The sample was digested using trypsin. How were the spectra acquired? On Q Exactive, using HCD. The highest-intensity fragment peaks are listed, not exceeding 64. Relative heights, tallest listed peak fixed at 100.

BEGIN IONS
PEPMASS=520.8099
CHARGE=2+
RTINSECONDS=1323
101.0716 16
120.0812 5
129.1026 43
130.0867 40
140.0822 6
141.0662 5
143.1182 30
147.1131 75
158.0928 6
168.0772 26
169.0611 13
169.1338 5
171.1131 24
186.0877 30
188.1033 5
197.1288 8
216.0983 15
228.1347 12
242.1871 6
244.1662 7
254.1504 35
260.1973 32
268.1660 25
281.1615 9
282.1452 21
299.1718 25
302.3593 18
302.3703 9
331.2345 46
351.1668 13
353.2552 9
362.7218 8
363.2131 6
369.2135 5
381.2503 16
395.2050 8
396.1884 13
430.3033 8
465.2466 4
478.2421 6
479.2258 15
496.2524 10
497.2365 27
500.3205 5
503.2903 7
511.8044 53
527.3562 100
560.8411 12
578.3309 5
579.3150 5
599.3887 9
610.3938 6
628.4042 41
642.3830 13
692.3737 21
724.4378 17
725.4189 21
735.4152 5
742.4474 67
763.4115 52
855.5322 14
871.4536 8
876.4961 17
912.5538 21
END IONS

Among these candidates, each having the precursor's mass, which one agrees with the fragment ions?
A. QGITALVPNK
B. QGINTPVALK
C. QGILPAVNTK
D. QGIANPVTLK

B
Matched fragment ions of the b and y series: 6 for A, 11 for B, 6 for C and 7 for D.

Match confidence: 99%
Peak annotations: y(5) at 527.3562; y(1) at 147.1131; y(7) at 742.4474; precursor-H2O++ at 511.8044; b(8)-H2O at 763.4115; y(3) at 331.2345; y(1)-H2O at 129.1026; y(6) at 628.4042; y(1)-NH3 at 130.0867; y(2) at 260.1973; GI-CO internal at 143.1182; b(2) at 186.0877; b(5)-NH3 at 497.2365; b(2)-H2O at 168.0772; PVA internal at 268.1660; b(3) at 299.1718; GI internal at 171.1131; b(3)-NH3 at 282.1452; b(7)-H2O at 692.3737; y(9) at 912.5538; y(7)-NH3 at 725.4189; b(9)-H2O at 876.4961; y(7)-H2O at 724.4378; a(1) at 101.0716; PVAL internal at 381.2503; NT internal at 216.0983; y(8) at 855.5322; b(2)-NH3 at 169.0611; b(4)-NH3 at 396.1884; IN internal at 228.1347; b(5)-H2O at 496.2524; b(3)-H2O at 281.1615; y(7)-H2O++ at 362.7218; y(4) at 430.3033; b(4)-H2O at 395.2050; PV internal at 197.1288; a(2) at 158.0928; y(6)-H2O at 610.3938; y(2)-H2O at 242.1871; y(7)-NH3++ at 363.2131; PV-CO internal at 169.1338; NT-CO internal at 188.1033; TPVA internal at 369.2135